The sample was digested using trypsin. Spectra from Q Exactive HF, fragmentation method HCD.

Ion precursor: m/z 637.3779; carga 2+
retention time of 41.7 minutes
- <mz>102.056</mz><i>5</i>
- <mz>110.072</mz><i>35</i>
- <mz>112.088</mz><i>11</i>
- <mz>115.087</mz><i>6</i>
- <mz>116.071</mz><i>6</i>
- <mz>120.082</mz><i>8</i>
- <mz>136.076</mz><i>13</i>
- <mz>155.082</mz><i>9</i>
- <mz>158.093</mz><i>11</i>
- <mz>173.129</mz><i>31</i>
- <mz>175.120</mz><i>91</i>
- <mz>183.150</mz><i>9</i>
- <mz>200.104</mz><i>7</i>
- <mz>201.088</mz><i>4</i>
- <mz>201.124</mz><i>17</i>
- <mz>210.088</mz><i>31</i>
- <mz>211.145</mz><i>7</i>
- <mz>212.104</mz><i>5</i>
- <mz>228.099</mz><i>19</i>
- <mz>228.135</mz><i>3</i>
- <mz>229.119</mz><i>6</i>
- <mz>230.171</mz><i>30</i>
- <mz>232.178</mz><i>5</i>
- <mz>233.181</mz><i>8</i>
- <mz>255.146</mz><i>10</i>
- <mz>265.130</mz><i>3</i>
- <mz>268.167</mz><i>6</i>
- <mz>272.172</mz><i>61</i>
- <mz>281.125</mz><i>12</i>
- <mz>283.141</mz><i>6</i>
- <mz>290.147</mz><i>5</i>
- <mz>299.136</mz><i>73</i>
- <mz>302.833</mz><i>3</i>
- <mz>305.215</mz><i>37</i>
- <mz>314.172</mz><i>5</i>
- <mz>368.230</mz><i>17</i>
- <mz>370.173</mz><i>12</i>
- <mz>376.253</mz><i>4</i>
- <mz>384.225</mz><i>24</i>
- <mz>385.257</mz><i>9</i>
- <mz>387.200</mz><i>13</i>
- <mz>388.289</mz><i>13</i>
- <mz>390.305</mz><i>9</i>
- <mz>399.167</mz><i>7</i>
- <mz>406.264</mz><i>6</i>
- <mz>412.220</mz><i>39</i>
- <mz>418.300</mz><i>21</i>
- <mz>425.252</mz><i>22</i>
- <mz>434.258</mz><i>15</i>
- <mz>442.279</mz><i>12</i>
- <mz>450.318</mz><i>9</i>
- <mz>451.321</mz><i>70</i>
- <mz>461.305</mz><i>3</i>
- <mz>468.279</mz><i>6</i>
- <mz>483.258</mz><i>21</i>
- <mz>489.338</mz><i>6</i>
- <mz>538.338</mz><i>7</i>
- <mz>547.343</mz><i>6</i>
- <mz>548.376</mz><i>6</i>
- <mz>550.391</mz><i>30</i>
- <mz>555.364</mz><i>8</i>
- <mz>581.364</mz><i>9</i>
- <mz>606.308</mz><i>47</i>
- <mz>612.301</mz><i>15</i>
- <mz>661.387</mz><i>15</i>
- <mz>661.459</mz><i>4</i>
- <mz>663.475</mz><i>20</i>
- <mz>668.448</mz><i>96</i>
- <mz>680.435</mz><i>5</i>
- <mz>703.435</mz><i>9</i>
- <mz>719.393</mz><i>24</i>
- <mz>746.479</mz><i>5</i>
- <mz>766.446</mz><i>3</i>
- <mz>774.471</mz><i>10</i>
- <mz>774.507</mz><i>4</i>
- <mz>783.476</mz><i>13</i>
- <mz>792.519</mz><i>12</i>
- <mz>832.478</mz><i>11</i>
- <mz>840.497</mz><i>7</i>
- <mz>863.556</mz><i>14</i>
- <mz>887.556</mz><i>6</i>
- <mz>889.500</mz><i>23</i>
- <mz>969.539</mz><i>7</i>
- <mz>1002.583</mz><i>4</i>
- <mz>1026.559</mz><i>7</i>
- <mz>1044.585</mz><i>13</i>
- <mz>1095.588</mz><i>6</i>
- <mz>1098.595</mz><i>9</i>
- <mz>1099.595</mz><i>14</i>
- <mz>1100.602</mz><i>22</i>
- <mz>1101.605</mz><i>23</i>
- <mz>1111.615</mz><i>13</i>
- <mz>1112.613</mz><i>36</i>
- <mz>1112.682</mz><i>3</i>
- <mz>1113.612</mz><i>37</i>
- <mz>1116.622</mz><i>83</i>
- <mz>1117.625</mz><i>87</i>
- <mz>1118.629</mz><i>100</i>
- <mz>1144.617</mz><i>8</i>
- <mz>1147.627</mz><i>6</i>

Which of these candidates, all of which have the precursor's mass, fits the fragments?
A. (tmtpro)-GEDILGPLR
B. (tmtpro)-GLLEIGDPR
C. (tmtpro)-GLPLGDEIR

(A)

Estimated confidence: probable
Runners-up: (tmtpro)-GEDILGLPR, outside chance
Peaks accounted for for the first candidate: y1 = 175.120, y3 = 385.257, y4 = 442.279, y5 = 555.364, y6 = 668.448, y7 = 783.476, b3 = 606.308, b4 = 719.393, b5 = 832.478, b6 = 889.500, y1-NH3 = 158.093, y3-NH3 = 368.230, y4-NH3 = 425.252, y5-NH3 = 538.338, y7-NH3 = 766.446, int(LGP) = 268.167, imm E = 102.056, imm R-NH3 = 112.088, intact tag = 305.215